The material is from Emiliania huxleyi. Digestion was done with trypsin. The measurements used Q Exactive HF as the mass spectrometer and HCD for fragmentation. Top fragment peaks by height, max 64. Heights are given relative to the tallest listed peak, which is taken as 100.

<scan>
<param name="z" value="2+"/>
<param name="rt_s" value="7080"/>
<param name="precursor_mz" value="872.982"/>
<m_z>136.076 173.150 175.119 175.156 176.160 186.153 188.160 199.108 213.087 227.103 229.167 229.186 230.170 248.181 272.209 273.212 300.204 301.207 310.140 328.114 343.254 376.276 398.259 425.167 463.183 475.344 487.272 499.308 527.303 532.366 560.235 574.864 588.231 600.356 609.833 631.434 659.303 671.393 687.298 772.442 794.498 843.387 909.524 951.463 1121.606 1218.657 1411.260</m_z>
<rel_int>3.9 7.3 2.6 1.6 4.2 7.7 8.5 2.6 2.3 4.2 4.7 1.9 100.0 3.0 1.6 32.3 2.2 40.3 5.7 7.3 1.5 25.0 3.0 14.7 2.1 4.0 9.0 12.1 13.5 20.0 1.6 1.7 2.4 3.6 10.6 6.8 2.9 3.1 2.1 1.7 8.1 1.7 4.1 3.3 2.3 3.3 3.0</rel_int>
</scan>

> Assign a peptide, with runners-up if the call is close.
(+229.16)-APEPPDDYVGVK(+229.16) (very strong, 99%)

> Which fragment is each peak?
136.076 [imm. Y]; 199.108 [int PE-CO]; 213.087 [int PD]; 227.103 [int PE]; 230.170 [intact tag]; 273.212 [a1]; 301.207 [b1]; 310.140 [int PPD]; 328.114 [int PDD]; 376.276 [y1]; 398.259 [b2]; 425.167 [int PPDD]; 475.344 [y2]; 499.308 [a3]; 527.303 [b3]; 532.366 [y3]; 588.231 [int PPDDY]; 609.833 [y9^2]; 631.434 [y4]; 687.298 [int PPDDYV]; 794.498 [y5]; 909.524 [y6]; 951.463 [b7]; 1121.606 [y8]; 1218.657 [y9]